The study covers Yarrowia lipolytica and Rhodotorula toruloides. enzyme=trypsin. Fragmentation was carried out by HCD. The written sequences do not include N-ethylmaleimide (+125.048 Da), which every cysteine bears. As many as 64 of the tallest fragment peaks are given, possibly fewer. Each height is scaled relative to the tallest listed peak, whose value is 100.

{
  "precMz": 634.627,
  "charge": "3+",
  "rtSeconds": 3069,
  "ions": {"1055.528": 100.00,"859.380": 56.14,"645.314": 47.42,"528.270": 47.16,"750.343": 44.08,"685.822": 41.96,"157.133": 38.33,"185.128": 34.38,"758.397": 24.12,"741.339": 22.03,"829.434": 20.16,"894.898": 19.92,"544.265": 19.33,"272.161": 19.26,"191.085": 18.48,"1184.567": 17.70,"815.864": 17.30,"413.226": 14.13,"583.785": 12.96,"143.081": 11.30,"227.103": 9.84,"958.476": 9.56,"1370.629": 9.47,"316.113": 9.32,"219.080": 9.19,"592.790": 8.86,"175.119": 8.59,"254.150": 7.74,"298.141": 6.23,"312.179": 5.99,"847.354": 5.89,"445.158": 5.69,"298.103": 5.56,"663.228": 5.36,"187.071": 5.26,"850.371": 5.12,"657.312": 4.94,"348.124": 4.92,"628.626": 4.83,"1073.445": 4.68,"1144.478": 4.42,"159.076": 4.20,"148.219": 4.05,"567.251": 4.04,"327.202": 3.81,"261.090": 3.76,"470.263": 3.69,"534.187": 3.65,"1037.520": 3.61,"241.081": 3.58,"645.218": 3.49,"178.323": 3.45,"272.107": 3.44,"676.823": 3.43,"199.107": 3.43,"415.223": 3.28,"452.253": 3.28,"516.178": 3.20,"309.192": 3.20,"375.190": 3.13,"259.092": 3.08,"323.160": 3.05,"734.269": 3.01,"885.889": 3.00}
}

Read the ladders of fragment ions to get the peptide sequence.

Taking the precursor at m/z 634.627 with its charge of 3+, we get a neutral mass of 1900.859 Da.

y series (read from the C-terminus; start 19.018, water plus a proton):
y1 175.119: +156.101 = R
y2 312.179: +137.060 = H
y3 413.226: +101.047 = T
y4 544.265: +131.039 = M
y5 645.314: +101.049 = T
y6 758.397: +113.083 = L/I
y7 829.434: +71.037 = A
y8 958.476: +129.042 = E
y9 1055.528: +97.052 = P
y10 1184.567: +129.039 = E
y? 1370.629: +186.062 = possibly W, or A + D, or E + G (order not shown)
Last y -> MH+ (whole peptide): 531.24 = an unassigned stretch

Beginning at a proton (1.007), read the b ions from the N-terminus:
b2 185.128: +184.121 = possibly A + L/I (order not shown)
b3 272.161: +87.033 = S
b? 847.354: +575.193 = an unassigned stretch
b? 1073.445: +226.091 = possibly E + P (order not shown)
b? 1144.478: +71.033 = A

The complement of y 1370.629 lies 260.08 from b 272.161: possibly E + M (order not shown)

Sequence with mass gaps: [gap 184.121]S[gap 260.08][gap 186.062]EPEALTMTHR. L stands for leucine or isoleucine, which have the same mass.

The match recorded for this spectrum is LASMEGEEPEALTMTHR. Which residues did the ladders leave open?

Gap 184.121 -> LA (184.121)
Gap 260.08 -> ME (260.083)
Gap 186.062 -> GE (186.064)
Peptide mass: 1900.866 Da (calculated).

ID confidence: firm
Annotated peaks:
157.133,a2
159.076,int. AS
175.119,y1
185.128,b2
187.071,int. EG
191.085,int. SM-CO
199.107,int. EP-CO
219.080,int. SM
227.103,int. EP
241.081,int. EE-H2O
254.150,b3-H2O
259.092,int. EE
261.090,int. ME
272.161,b3
298.103,int. EGE-H2O
298.141,int. PEA
312.179,y2
316.113,int. EGE
323.160,y5²⁺
348.124,int. SME
413.226,y3
415.223,y7²⁺
445.158,int. EGEE
528.270,y9²⁺
544.265,y4
583.785,y10-H2O²⁺
592.790,y10²⁺
628.626,precursor-H2O³⁺
645.314,y5
657.312,y11²⁺
676.823,y12-H2O²⁺
685.822,y12²⁺
741.339,y13-H2O²⁺
750.343,y13²⁺
758.397,y6
815.864,y14²⁺
829.434,y7
847.354,b8
850.371,y15-H2O²⁺
859.380,y15²⁺
885.889,y16-H2O²⁺
894.898,y16²⁺
958.476,y8
1037.520,y9-H2O
1055.528,y9
1073.445,b10
1144.478,b11
1184.567,y10
1370.629,y12